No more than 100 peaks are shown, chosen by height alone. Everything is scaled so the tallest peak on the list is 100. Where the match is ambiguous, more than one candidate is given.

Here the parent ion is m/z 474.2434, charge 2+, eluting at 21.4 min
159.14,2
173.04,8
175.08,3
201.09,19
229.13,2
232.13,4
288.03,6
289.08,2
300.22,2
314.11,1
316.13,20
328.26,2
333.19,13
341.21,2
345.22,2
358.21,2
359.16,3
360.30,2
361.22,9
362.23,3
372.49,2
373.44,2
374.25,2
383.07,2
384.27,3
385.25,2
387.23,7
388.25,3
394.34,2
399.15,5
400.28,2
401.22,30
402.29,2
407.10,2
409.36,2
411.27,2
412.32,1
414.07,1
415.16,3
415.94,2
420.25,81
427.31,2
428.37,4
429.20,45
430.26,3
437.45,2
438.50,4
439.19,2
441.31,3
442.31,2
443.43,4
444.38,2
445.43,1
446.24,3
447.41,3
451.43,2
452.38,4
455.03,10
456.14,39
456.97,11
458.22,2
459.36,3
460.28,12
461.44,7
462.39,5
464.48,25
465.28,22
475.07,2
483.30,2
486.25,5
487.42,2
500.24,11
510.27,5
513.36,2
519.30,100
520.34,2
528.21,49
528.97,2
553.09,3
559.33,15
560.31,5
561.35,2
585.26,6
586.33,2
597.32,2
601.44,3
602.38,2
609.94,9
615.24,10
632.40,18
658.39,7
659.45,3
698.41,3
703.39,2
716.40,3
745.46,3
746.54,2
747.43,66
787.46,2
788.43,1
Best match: AEDIVSTGR
Probability: 99%
Mods: none; Error: +0.3 ppm; Share of listed intensity explained: 59%; Backbone bonds with an ion: 7 of 8; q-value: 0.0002; Protein match: AAA family ATPase (FQA18_00705, A0A558GFI9); Location: 319-327; Protein's organism: Haloferax volcanii; Neutral mass: 946.472 Da; Residues whose order the peaks leave open: A1-E2
Fragment assignments:
173.04 → a2
175.08 → y1
201.09 → b2
232.13 → y2
316.13 → b3
333.19 → y3
401.22 → a4
420.25 → y4
429.20 → b4
430.26 → b4 13C
500.24 → a5
510.27 → b5-H2O
519.30 → y5
520.34 → y5 13C
528.21 → b5
597.32 → b6-H2O
615.24 → b6
632.40 → y6
698.41 → b7-H2O
716.40 → b7
747.43 → y7

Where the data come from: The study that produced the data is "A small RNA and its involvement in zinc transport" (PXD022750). Biological source: Haloferax volcanii. Cells lysed by sonication; cytosolic and membrane fractions separated by ultracentrifugation; 20 µg protein by 1D SDS-PAGE, 10 gel slices, in-gel trypsin digestion; C18 nano-LC (EASY-nLC II), 86 min gradient, LTQ Orbitrap Velos Pro, label-free. Recorded for this sample: strain: H66; genotype: wild type; material: cells; extract: cytosolic fraction; medium: Hv-Ca medium with uracil; time: exponential phase (OD650 0.6-0.74). Digestion was done with trypsin. Instrument: LTQ Orbitrap Velos (fragmentation by CID). Expect fragment mass errors of up to 0.5 m/z.